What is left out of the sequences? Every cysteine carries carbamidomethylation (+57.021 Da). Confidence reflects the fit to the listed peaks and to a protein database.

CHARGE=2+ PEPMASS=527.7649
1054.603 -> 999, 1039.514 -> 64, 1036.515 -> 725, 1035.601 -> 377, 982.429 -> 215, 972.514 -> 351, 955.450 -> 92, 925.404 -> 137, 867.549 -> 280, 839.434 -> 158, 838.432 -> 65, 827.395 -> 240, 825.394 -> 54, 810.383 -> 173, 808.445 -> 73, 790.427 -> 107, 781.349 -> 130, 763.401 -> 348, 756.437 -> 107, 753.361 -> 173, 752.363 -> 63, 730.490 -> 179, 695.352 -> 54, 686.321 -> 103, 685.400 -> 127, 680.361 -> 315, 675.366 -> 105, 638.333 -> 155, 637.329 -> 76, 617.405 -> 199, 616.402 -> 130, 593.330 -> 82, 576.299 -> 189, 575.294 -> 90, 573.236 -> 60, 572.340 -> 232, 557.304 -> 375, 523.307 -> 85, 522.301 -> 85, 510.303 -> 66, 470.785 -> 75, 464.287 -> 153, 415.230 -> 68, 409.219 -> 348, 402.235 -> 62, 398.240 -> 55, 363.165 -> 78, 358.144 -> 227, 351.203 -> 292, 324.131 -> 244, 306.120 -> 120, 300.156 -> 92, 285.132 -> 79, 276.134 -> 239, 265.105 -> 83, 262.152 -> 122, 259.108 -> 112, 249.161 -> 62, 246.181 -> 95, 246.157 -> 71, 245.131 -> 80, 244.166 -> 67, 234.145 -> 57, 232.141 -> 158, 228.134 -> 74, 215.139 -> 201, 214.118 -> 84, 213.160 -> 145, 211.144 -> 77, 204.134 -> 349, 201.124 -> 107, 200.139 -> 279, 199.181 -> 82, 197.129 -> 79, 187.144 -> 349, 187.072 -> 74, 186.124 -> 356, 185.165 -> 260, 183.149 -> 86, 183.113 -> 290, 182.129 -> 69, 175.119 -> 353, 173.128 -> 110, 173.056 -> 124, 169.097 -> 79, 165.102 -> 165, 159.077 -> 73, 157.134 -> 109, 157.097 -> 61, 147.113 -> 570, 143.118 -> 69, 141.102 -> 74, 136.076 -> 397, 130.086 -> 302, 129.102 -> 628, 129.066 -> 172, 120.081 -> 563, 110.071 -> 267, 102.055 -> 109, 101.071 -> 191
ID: QVM(ox)SELFGK (99%)
Mods: oxidation on M3
Molecular formula: C46H75N11O15S
Bond coverage: 7 of 8
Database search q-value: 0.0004
Precursor neutral mass: 1053.515 Da
Stretches of unproven order: Q1-V2
Ions assigned: y1-H2O = 129.10 | y1 = 147.11 | Imm-F = 120.08 | y2-H2O = 186.12 | y2 = 204.13 | y7-CH4SO = 763.40 | y6 = 680.36 | y1-NH3 = 130.09 | y3 = 351.20 | a2 = 200.14 | y7 = 827.40 | b3-NH3 = 358.14 | a1 = 101.07 | y5-NH3 = 576.30 | y4 = 464.29 | Imm-E = 102.06 | b6-H2O = 686.32 | y5 = 593.33 | b2 = 228.13 | b5-H2O = 573.24

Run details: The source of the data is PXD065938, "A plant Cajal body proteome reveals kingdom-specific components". The sample under study is from Nicotiana benthamiana. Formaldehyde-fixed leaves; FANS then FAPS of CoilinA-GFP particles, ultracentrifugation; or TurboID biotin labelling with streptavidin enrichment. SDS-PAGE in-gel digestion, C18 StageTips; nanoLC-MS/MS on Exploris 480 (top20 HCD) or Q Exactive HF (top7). Experimental condition: material: leaf nuclear fractions and isolated Cajal bodies; extract: fluorescence-activated sorted nuclei and particles, crosslink reversed; method: label-free, Orbitrap Exploris 480, top20 HCD; pooled peak list. Digestion enzyme: trypsin. Multiply charged fragments may be listed at their singly charged m/z, since the data were charge-deconvoluted.